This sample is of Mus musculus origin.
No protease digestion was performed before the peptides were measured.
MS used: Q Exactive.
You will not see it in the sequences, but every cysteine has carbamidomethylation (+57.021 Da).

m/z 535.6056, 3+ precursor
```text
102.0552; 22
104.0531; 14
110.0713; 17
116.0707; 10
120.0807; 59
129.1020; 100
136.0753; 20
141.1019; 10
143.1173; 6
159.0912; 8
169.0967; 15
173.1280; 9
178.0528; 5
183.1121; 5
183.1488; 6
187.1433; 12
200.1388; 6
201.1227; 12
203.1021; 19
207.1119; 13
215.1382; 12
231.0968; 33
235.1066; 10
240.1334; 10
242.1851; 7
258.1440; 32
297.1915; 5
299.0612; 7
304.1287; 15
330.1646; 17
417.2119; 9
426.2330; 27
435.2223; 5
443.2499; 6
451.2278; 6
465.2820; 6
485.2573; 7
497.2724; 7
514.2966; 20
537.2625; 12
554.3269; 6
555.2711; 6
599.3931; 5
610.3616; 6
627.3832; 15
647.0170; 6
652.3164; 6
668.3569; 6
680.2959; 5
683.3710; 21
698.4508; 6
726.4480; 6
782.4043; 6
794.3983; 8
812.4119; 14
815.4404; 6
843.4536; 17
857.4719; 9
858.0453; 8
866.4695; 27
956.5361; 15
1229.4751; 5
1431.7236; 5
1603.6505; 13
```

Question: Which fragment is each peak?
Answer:
258.1440: y3+
426.2330: y5+
554.3269: y6+
683.3710: y7+
812.4119: y8+
235.1066: b2+
435.2223: b4+
240.1334: y3-H2O+
794.3983: y8-H2O+
304.1287: b3-H2O+
417.2119: b4-H2O+
207.1119: a2+
297.1915: int KPA
102.0552: imm. E
104.0531: imm. M
120.0807: imm. F

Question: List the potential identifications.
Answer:
#1 FSSLMNLEEKPAPAA - 0.99

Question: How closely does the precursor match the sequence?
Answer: A theoretical m/z of 535.6045 puts the error at +2.1 ppm.